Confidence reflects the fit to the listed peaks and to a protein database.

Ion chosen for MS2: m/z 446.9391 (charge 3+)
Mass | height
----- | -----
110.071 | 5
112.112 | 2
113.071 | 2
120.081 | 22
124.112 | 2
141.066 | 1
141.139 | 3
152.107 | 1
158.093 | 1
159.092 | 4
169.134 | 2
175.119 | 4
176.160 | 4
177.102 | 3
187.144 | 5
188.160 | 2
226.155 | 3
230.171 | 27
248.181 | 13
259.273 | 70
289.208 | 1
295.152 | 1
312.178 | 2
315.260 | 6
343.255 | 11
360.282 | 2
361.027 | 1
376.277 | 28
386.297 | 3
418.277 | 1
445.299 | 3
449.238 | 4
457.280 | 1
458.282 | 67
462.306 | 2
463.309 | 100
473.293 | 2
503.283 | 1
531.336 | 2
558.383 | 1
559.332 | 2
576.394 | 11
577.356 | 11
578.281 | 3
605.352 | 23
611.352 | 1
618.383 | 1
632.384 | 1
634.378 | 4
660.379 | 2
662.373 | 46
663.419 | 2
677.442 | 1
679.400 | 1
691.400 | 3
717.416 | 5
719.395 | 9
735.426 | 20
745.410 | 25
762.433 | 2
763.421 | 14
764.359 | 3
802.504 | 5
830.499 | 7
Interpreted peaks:
ion	m/z
immonium F	120.08
tag ion	230.17
a_1	315.26
b_1	343.26
y_1	376.28
y_2-H2O	445.30
b_2	458.28
y_2	463.31
y_3-H2O	558.38
y_3	576.39
a_3	577.36
b_3	605.35
a_4	634.38
b_4	662.37
y_4	677.44
a_5	735.43
b_5-H2O	745.41
b_5	763.42
Putative peptide: (+229.16)-LDFGTISK(+229.16)
Posterior probability: 99%
Modifications: a TMT 6/10/11-plex tag on the N-terminus and a TMT 6/10/11-plex tag on K8 | Chemical formula: C56[13C]8H105N11[15N]2O17 | Precursor error: -0.4 ppm | Intensity explained: 68% | Bond coverage: 7 of 7 | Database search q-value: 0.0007 | From protein: Sporulation-specific transcription factor SpoVIF (spoVIF, O31625) | Protein positions: 72-79 | Measured neutral mass: 1337.795 Da | Order taken from the database: none

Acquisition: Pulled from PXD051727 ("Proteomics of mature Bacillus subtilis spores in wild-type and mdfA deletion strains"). Source organism: Bacillus subtilis PY79. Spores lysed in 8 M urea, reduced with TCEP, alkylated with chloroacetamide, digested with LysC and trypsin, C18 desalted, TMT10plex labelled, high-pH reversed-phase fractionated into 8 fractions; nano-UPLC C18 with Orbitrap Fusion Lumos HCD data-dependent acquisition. Sample conditions: strain: PY79; material: mature spores; extract: high pH reversed-phase peptide fraction; fraction: 6. The digestion used trypsin.